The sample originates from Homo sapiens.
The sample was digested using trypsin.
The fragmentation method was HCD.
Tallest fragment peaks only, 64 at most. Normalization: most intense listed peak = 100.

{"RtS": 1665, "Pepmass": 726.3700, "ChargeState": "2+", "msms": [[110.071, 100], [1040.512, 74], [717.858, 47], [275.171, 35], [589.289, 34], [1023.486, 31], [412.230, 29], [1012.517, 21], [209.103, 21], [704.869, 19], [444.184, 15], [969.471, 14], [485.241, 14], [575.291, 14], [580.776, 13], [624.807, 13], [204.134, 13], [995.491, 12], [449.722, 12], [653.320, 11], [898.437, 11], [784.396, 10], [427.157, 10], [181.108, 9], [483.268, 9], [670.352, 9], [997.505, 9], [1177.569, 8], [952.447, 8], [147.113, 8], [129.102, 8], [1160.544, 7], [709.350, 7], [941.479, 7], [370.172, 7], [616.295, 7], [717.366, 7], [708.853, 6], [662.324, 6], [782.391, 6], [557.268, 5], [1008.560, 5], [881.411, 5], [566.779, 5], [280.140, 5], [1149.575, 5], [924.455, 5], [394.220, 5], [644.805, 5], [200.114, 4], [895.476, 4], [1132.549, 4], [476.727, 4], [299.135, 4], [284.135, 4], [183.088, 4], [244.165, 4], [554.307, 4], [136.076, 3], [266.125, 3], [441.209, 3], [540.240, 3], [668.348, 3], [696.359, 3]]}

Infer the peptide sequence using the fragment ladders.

Neutral precursor mass: 1450.725 Da, from m/z 726.3700 at charge 2+.

y series from the C-terminal end, starting value H2O + H+ (19.018):
y1 147.113: +128.095 = K
y2 204.134: +57.021 = G
y3 275.171: +71.037 = A
y4 412.230: +137.059 = H
y5 483.268: +71.038 = A
y6 554.307: +71.039 = A
y7 668.348: +114.041 = N
y8 782.391: +114.043 = N
y9 895.476: +113.085 = L/I
y10 1008.560: +113.084 = L/I
From the last y ion up to MH+: 443.17 = an unread stretch

b series read N-terminus first; origin at a proton (1.007):
b? 200.114: +199.107 = a gap that may be A + Q (this step gives no order)
b? 444.184: +244.070 = a gap that may be D + E, or M(+15.99) + P (this step gives no order)
b? 557.268: +113.084 = L/I
b? 670.352: +113.084 = L/I
b? 784.396: +114.044 = N
b? 898.437: +114.041 = N
b? 969.471: +71.034 = A
b? 1040.512: +71.041 = A
b? 1177.569: +137.057 = H
Beyond the last b ion, up to the whole peptide (MH+, less water): 256.15 = a gap that may be K + Q (this step gives no order)

These steps get as far as {199.107}{244.070}LLNNAAHAGK, leaving the gaps open. L stands for leucine or isoleucine, which have the same mass.

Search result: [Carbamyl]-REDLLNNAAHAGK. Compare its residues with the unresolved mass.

199.107: [Carbamyl]-R, 199.107 by calculation
244.070: ED, 244.070 by calculation
Total: 1450.728 Da calculated, 1450.725 Da from the precursor.

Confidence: very strong
Fragment assignments: y(1) = 147.113 | y(2) = 204.134 | y(3) = 275.171 | y(4) = 412.230 | y(5) = 483.268 | y(6) = 554.307 | y(7) = 668.348 | y(8) = 782.391 | y(9) = 895.476 | y(10) = 1008.560 | b(1) = 200.114 | b(3) = 444.184 | b(4) = 557.268 | b(5) = 670.352 | b(6) = 784.396 | b(7) = 898.437 | b(7)^2+ = 449.722 | b(8) = 969.471 | b(8)^2+ = 485.241 | b(9) = 1040.512 | b(10) = 1177.569 | b(10)^2+ = 589.289 | b(11)^2+ = 624.807 | b(12)^2+ = 653.320 | y(1)-18 = 129.102 | y(4)-18 = 394.220 | b(3)-17 = 427.157 | b(4)-17 = 540.240 | b(7)-17 = 881.411 | b(7)-17^2+ = 441.209 | b(8)-17 = 952.447 | b(8)-17^2+ = 476.727 | b(9)-17 = 1023.486 | b(10)-17 = 1160.544 | b(10)-17^2+ = 580.776 | b(11)-17^2+ = 616.295 | b(12)-17^2+ = 644.805 | a(8) = 941.479 | a(9) = 1012.517 | a(10) = 1149.575 | p-18^2+ = 717.366 | p-17^2+ = 717.858 | int(AH-28) = 181.108 | int(AH) = 209.103 | int(HAG) = 266.125 | int(AAH) = 280.140 | immonium H = 110.071